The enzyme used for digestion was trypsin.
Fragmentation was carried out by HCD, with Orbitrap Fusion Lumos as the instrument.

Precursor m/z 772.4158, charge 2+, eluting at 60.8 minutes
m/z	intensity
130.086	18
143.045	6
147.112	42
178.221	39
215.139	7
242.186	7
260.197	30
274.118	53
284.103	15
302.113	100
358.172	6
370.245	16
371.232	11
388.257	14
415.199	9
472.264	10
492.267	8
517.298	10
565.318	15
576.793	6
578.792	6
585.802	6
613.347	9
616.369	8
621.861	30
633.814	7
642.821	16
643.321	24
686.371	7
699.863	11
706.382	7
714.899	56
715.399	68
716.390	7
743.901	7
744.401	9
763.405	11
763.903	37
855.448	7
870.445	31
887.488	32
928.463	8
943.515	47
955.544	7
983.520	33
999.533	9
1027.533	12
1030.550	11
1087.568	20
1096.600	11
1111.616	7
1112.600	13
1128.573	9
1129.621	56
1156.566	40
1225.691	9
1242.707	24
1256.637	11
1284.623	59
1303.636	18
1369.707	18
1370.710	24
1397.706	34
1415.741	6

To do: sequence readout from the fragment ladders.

With a charge of 2+, the precursor at m/z 772.4158 amounts to 1542.817 Da as a neutral molecule.

From a start of water plus a proton (19.018), the y ions read from the C-terminal end:
y1 147.112: +128.094 = K
y2 260.197: +113.085 = L/I
y3 388.257: +128.060 = Q
y4 517.298: +129.041 = E
y5 616.369: +99.071 = V
y7 887.488: +271.119 = perhaps D + R (order unknown)
y? 1129.621: +242.133 = perhaps E + L/I, or K + N (order unknown)
y? 1242.707: +113.086 = L/I
Last y ion to MH+: 301.12 = perhaps D + W (order unknown)

b series | from N-terminus | start H+ (1.007):
b2 302.113: +301.106 = perhaps D + W (order unknown)
b3 415.199: +113.086 = L/I
b? 928.463: +513.264 = a stretch of undetermined residues
b? 1027.533: +99.070 = V
b? 1156.566: +129.033 = E
b? 1284.623: +128.057 = Q
b? 1397.706: +113.083 = L/I
Last b -> MH+ - H2O (whole peptide): 128.11 = K

Reading, N- to C-terminus: [301.106]L[242.133][271.119]VEQLK (unresolved stretches are given as masses). Each L may be isoleucine.

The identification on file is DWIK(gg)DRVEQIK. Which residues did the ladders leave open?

301.106: DW, 301.106 by calculation
242.133: K(gg), 242.138 by calculation
271.119: DR, 271.128 by calculation
Whole peptide: calculated 1542.815 Da, measured 1542.817.

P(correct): 0.99
Peak labels:
147.11  y1
260.20  y2
388.26  y3
517.30  y4
616.37  y5
887.49  y7
1129.62  y8
565.32  y8++
1242.71  y9
621.86  y9++
714.90  y10++
302.11  b2
415.20  b3
928.46  b6
1027.53  b7
1156.57  b8
578.79  b8++
1284.62  b9
642.82  b9++
1397.71  b10
130.09  y1-NH3
242.19  y2-H2O
370.25  y3-H2O
371.23  y3-NH3
1111.62  y8-H2O
1112.60  y8-NH3
1225.69  y9-NH3
613.35  y9-NH3++
706.38  y10-NH3++
284.10  b2-H2O
633.81  b9-H2O++
274.12  a2
999.53  a7
1128.57  a8
1256.64  a9
763.41  parent-H2O++
763.90  parent-NH3++
358.17  int K(gg)D
643.32  b9++ M+1
715.40  y10++ M+1